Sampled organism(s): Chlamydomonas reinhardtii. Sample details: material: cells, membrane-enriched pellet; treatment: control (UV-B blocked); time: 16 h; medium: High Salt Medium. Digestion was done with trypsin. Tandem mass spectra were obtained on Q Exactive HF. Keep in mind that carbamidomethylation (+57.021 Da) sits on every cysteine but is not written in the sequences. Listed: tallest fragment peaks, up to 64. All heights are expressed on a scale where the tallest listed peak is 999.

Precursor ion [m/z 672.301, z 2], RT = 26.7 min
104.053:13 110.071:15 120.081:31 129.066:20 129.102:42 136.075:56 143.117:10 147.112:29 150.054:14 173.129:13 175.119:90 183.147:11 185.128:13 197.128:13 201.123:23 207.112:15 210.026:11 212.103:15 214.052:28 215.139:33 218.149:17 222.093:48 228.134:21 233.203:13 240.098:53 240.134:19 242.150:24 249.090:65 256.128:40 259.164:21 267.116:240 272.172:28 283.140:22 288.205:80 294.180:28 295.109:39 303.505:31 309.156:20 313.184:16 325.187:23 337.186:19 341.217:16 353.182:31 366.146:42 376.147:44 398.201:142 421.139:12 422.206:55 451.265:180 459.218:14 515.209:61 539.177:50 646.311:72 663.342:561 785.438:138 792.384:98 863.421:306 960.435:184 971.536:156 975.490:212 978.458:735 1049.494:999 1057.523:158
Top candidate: MYADAEPDYLR [99%]
PTMs: none
Formula: C59H86N14O20S
Neutral mass: 1342.587 Da
Order not fixed by the main ion series: M1-Y2, P7-D8
Annotation: {"104.053": "M immonium", "136.075": "Y immonium", "175.119": "y1", "267.116": "a2", "288.205": "y2", "295.109": "b2", "366.146": "b3", "376.147": "PDY internal", "451.265": "y3", "646.311": "y5-NH3", "663.342": "y5", "792.384": "y6", "863.421": "y7", "960.435": "y8-H2O", "978.458": "y8", "1049.494": "y9"}